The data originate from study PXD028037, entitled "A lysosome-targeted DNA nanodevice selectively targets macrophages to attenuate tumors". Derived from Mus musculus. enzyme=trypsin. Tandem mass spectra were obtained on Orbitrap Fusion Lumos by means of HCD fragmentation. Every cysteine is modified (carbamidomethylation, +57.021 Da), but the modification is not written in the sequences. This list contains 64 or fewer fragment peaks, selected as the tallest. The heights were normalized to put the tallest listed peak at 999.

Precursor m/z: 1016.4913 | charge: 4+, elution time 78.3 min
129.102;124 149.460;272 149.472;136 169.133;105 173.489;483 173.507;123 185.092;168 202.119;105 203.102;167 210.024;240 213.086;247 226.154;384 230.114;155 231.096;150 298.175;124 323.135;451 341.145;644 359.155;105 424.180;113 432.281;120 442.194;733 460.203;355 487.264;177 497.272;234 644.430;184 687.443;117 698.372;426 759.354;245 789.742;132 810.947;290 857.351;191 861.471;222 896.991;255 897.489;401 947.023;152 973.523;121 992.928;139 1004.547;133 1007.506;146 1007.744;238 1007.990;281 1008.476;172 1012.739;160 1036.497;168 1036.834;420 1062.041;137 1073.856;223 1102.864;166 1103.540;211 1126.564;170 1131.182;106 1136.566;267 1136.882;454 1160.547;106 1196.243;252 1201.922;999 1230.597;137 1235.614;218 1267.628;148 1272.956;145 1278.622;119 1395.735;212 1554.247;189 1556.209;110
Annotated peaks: 973.523 is y8, 487.264 is y8^2, 1395.735 is y12, 698.372 is y12^2, 810.947 is y14^2, 861.471 is y15^2, 896.991 is y16^2, 1554.247 is y27^2, 1036.497 is y27^3, 1102.864 is y29^3, 1201.922 is y32^3, 1235.614 is y33^3, 231.096 is b2, 359.155 is b3, 460.203 is b4, 129.102 is y1-18, 213.086 is b2-18, 341.145 is b3-18, 442.194 is b4-18, 203.102 is a2, 202.119 is TQ-28 internal, 226.154 is PK internal, 230.114 is TQ internal, 298.175 is TPV internal, 497.272 is PVTAQ internal, 897.489 is y16^2 iso1, 1036.834 is y27^3 iso1
Best candidate: ETQTPVTAQPKEDEEEEDDVATPKPPVEPEEEKTLK
Assignment confidence: probable
Modifications: none | Formula: C173H276N42O70 | Theoretical neutral mass: 4061.9328 Da | Precursor error: +0.8 ppm | Cleavages seen: 10 of 35